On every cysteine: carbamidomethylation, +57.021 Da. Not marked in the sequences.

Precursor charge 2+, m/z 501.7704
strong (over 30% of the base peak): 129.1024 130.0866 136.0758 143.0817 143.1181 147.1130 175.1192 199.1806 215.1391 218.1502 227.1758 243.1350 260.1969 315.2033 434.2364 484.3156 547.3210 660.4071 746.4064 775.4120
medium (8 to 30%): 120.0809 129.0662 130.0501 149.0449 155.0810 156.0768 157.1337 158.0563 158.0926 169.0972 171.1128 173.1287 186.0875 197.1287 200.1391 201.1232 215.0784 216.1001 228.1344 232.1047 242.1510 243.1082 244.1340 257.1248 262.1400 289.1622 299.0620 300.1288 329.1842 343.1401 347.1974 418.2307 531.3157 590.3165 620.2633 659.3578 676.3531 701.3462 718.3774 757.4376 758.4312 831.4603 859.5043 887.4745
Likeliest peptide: [Carbamyl]-GGGQIISTAR
Assignment confidence: fairly confident, 85%
Elemental formula: C40H71N15O15 | Calculated mass: 1001.5254 Da | Precursor neutral mass: 1001.526 Da | Order not fixed by the main ion series: G1-G2, S7-A9
Fragment ions: 158.0563 (b2), 158.0926 (y1-NH3), 175.1192 (y1), 215.0784 (b3), 343.1401 (b4), 434.2364 (y4), 547.3210 (y5), 660.4071 (y6)

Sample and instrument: Organism(s): Sporothrix sp. For digestion, trypsin was used. MS2 spectra: HCD, acquired on Orbitrap Exploris 480.